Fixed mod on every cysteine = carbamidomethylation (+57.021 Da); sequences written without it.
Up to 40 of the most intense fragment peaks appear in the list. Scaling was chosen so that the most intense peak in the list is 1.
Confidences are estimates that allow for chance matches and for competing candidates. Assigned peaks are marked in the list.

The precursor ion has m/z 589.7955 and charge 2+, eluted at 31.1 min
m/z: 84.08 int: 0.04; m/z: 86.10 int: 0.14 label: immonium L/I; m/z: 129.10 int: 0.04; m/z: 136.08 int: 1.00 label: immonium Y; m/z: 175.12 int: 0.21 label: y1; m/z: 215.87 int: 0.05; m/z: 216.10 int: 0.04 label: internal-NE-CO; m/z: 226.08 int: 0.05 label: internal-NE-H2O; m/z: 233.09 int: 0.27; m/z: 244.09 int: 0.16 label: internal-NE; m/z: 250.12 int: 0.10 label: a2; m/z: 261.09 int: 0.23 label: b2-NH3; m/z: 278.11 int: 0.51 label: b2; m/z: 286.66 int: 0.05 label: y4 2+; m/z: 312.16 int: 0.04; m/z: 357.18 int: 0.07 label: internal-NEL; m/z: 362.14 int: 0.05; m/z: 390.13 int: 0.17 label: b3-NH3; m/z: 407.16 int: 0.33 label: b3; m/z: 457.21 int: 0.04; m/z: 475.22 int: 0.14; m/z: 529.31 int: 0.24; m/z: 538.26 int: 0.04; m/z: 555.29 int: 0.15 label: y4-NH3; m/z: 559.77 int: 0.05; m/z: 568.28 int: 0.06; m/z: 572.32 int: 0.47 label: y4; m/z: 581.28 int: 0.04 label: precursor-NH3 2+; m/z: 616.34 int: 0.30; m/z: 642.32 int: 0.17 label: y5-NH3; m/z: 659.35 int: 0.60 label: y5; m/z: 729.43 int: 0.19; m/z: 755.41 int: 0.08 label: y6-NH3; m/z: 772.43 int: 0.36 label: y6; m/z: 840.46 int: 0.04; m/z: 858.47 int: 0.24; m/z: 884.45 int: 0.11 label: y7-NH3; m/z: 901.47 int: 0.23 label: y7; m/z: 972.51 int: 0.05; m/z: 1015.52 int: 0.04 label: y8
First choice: YNELSPK[Carbamyl]ER
Est. probability: 90%
Mods: carbamylation on K7
Theoretical neutral mass: 1177.5728 Da
Mass error: +3.1 ppm
Observed mass: 1177.576 Da

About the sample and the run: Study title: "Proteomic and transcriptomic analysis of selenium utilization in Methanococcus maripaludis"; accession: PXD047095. Species of origin: Methanococcus maripaludis. The sample: strain: JJ (DSM 2067); genome: CP026606; material: cells; medium: McSe medium. Cleaved with trypsin. Instrument: Q Exactive (fragmentation by HCD).